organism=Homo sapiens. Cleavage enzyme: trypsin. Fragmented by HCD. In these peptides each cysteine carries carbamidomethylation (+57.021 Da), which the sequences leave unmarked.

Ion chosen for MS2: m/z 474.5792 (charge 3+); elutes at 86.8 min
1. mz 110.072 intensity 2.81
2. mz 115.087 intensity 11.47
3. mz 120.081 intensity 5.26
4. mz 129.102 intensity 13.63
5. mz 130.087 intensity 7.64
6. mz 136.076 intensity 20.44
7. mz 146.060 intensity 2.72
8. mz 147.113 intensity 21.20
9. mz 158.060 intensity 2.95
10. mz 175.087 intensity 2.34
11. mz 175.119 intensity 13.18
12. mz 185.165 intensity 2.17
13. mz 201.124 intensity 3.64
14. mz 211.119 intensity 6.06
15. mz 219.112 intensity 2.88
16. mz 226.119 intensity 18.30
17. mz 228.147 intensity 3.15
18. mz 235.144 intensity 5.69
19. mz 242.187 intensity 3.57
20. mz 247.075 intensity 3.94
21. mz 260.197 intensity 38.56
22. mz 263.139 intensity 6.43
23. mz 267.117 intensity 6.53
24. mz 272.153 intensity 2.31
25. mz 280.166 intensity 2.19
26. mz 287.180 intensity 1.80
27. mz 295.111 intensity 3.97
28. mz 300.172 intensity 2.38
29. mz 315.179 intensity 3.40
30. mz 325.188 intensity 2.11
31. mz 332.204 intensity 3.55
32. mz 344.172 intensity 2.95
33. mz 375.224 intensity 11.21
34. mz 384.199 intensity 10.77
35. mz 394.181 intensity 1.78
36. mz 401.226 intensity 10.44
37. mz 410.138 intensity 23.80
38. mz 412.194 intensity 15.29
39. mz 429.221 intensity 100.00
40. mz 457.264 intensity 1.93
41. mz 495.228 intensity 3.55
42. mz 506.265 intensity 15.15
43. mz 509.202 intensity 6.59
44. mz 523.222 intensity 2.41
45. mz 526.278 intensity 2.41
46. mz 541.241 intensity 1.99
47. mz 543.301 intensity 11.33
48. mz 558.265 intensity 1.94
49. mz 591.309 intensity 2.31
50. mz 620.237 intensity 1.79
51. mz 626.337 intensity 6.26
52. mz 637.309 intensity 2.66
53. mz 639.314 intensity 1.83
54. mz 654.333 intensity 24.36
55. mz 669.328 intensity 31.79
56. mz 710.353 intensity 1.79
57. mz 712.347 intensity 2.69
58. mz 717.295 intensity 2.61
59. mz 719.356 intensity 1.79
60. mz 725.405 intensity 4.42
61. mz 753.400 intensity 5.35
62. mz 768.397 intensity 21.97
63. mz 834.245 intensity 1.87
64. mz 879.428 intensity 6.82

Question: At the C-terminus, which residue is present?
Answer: Lysine, i.e. K.

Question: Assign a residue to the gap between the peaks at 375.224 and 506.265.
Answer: Gap: 131.041 | Match: methionine (M) | Residue mass: 131.040

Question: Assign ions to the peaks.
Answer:
y1+	147.11
y2+	260.20
y3+	375.22
y4+	506.27
y5+	669.33
y6+	768.40
b2+	228.15
b3+	315.18
b4+	429.22
b5+	526.28
b6+	654.33
b7+	753.40
y1-H2O+	129.10
y1-NH3+	130.09
y2-H2O+	242.19
y7-NH3+	879.43
b2-NH3+	211.12
b4-NH3+	412.19
b6-NH3+	637.31
a3+	287.18
a4+	401.23
a6+	626.34
a7+	725.41
int PQ	226.12
int VY-CO	235.14
int MD	247.08
int VY	263.14
int YM-CO	267.12
int YM	295.11
int PQV	325.19
int VYM	394.18
int YMD	410.14
int YMDI	523.22
imm(Y)	136.08

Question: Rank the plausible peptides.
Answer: ARSNPQVYMDIK
Confidence: 99%

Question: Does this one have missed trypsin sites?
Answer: It contains 1, located after R2.

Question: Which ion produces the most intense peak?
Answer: Identity of m/z 429.221: b4+ - the first 4 residues (ARSN), charge 1+.

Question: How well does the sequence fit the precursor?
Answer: Against the calculated m/z of 474.5784, the error is +1.7 ppm.

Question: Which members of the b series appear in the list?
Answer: b2, b3, b4, b5, b6 and b7.